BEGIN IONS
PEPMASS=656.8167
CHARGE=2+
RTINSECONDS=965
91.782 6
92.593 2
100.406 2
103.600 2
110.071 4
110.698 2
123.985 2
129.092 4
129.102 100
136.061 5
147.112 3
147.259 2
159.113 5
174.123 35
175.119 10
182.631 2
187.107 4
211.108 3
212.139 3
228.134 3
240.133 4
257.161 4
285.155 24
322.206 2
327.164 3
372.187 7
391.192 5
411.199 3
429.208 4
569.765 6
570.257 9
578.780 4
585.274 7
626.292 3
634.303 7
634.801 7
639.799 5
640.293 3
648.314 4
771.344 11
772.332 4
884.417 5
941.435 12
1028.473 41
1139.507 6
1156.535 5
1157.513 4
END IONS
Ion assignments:
m/z 110.071: Imm-H
m/z 129.102: a1+
m/z 175.119: y1+
m/z 257.161: a2+
m/z 285.155: b2+
m/z 372.187: b3+
m/z 391.192: y3+
m/z 411.199: b4-H2O+
m/z 429.208: b4+
m/z 569.765: b11++
m/z 570.257: y11-NH3++
m/z 585.274: y5+
m/z 640.293: b6-NH3+
m/z 771.344: y7+
m/z 884.417: y8+
m/z 941.435: y9+
m/z 1028.473: y10+
m/z 1139.507: y11-NH3+
m/z 1156.535: y11+
Sequence: [Carbamidomethyl]-VQSGLDAGHSER
Conf.: 85%
Runners-up: none
Molecular formula: C52H85N19O21 | Intensity explained: 66% | Bonds covered: 8 of 11 | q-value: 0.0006 | Protein match: Alpha-crystallin A chain (Cryaa, P24622) | Protein's organism: Mus musculus

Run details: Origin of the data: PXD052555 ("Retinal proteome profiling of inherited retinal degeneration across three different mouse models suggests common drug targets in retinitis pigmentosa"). The origin of the sample is Mus musculus. Sample conditions: material: retina; genotype: wild type; health: healthy; time: postnatal day 38; setting: dark rearing to postnatal day 28, then cyclic light rearing for 9 days; sex: male. The digest was prepared with trypsin. The fragmentation method was HCD, and the measurements were made on Q Exactive.